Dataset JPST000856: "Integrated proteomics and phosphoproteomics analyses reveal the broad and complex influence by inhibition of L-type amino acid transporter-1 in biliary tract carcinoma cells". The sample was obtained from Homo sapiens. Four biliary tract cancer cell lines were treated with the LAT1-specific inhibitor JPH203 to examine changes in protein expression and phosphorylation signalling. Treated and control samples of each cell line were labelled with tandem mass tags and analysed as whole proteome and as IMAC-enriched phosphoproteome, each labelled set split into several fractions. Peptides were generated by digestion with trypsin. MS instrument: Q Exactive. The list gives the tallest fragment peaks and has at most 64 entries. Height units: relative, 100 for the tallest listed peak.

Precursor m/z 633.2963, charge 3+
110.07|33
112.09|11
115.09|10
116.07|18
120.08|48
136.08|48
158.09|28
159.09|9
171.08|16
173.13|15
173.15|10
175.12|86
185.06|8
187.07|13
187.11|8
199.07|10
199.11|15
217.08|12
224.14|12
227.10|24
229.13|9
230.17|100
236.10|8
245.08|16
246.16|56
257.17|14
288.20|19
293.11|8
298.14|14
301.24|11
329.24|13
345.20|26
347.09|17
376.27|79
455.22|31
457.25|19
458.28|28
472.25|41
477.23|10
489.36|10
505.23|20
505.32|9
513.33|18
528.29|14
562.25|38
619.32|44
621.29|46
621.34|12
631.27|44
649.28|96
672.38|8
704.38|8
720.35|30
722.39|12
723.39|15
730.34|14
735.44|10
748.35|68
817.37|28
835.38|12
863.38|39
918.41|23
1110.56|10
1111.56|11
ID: (tmt)-DC(cam)GSVSTVDEFPEAR - 99%
Calculated mass: 1896.8726 Da | Share of listed intensity explained: 64% | Protein match: OTU domain-containing protein 4 (OTUD4, Q01804)
Annotation:
110.07|33 (?)
112.09|11 (imm. R-NH3)
115.09|10 (?)
116.07|18 (?)
120.08|48 (imm. F)
136.08|48 (?)
158.09|28 (y1-NH3)
159.09|9 (?)
171.08|16 (?)
173.13|15 (?)
173.15|10 (?)
175.12|86 (y1)
185.06|8 (?)
187.07|13 (?)
187.11|8 (internal SV)
199.07|10 (?)
199.11|15 (internal PE-CO)
217.08|12 (internal DE-CO)
224.14|12 (?)
227.10|24 (internal PE)
229.13|9 (y2-NH3)
230.17|100 (tag ion)
236.10|8 (?)
245.08|16 (internal DE)
246.16|56 (y2)
257.17|14 (?)
288.20|19 (?)
293.11|8 (?)
298.14|14 (internal PEA)
301.24|11 (?)
329.24|13 (?)
345.20|26 (b1)
347.09|17 (?)
376.27|79 (?)
455.22|31 (y4-NH3)
457.25|19 (?)
458.28|28 (?)
472.25|41 (y4)
477.23|10 (a2)
489.36|10 (?)
505.23|20 (b2)
505.32|9 (?)
513.33|18 (?)
528.29|14 (?)
562.25|38 (b3)
619.32|44 (y5)
621.29|46 (a4)
621.34|12 (?)
631.27|44 (b4-H2O)
649.28|96 (b4)
672.38|8 (?)
704.38|8 (?)
720.35|30 (a5)
722.39|12 (?)
723.39|15 (?)
730.34|14 (?)
735.44|10 (?)
748.35|68 (b5)
817.37|28 (b6-H2O)
835.38|12 (b6)
863.38|39 (y7)
918.41|23 (b7-H2O)
1110.56|10 (?)
1111.56|11 (?)